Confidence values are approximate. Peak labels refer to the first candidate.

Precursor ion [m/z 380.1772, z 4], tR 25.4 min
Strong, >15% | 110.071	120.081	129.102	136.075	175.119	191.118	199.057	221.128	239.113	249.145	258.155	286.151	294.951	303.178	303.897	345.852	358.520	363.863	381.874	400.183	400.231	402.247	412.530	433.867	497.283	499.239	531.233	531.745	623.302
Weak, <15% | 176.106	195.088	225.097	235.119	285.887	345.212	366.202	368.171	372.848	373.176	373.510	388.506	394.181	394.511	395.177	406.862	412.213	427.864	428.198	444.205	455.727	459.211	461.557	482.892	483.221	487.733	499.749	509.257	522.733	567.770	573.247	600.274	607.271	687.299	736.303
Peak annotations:
175.119 → y1
459.211 → y3
573.247 → y4
687.299 → y5
444.205 → y7^2+
487.733 → y8^2+
531.233 → y9^2+
400.183 → y10^3+
433.867 → y11^3+
482.892 → y12^3+
258.155 → y2-CH4SO
509.257 → y4-CH4SO
623.302 → y5-CH4SO
412.213 → y7-CH4SO^2+
455.727 → y8-CH4SO^2+
522.733 → y9-NH3^2+
191.118 → a2
110.071 → Imm-H
120.081 → Imm-F
Possible identities:
1. AFTHSSSLNNHM[+15.9949]R (99%)
Formula: C62H96N22O21S; Calculated monoisotopic mass: 1516.6841 Da; Precursor mass error: -2.9 ppm; Matched intensity: 32%; Protein: Zinc finger protein 266 (ZNF266, Q14584); Location: 444-456; Neutral mass: 1516.680 Da; Order not fixed by the main ion series: S7-L8, H11-M12

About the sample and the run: The sample analysed here came from Homo sapiens. Digestion of the proteins employed trypsin. Method used for fragmentation: HCD.